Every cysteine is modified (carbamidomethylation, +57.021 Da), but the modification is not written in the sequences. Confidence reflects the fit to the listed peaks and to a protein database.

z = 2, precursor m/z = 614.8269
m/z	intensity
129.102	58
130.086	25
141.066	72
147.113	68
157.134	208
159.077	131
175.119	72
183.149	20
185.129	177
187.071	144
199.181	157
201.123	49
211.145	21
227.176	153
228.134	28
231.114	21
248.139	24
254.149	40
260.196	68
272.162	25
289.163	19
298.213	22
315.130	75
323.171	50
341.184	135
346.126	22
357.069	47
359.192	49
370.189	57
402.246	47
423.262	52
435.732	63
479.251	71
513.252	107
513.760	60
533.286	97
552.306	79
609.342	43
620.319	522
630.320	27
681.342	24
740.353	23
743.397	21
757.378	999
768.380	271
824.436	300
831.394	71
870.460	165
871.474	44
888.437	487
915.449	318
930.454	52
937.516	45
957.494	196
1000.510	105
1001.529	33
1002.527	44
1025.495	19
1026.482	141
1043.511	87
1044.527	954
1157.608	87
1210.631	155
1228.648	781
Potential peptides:
#1 ALSSLHSMLNR (99%)
PTMs: none | Elemental formula: C51H89N17O16S | Monoisotopic mass: 1227.6394 Da | Precursor mass error: -0.1 ppm | Share of listed intensity explained: 58% | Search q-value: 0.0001 | Measured neutral mass: 1227.639 Da
Fragment assignments: 157.134: a2+ | 175.119: y1+ | 185.129: b2+ | 201.123: internal LS | 228.134: internal LN | 254.149: b3-H2O+ | 272.162: b3+ | 289.163: y2+ | 341.184: b4-H2O+ | 359.192: b4+ | 370.189: y6-H2O++ | 402.246: y3+ | 435.732: y7++ | 479.251: y8++ | 513.760: y9-H2O++ | 533.286: y4+ | 609.342: b6+ | 620.319: y5+ | 740.353: y6-NH3+ | 757.378: y6+ | 870.460: y7+ | 957.494: y8+ | 1044.527: y9+ | 1157.608: y10+ | 1228.648: p+

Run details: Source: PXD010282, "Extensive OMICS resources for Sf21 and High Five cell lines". Species in the dataset: Spodoptera frugiperda and Trichoplusia ni. Recorded for this sample: strain: High Five; material: cells; extract: tryptic peptides, high pH reversed-phase prefractionated; method: MaxQuant Andromeda peak list, HCD FTMS. Digestion was done with trypsin. The software merged each recognised isotope cluster into one peak at charge 1.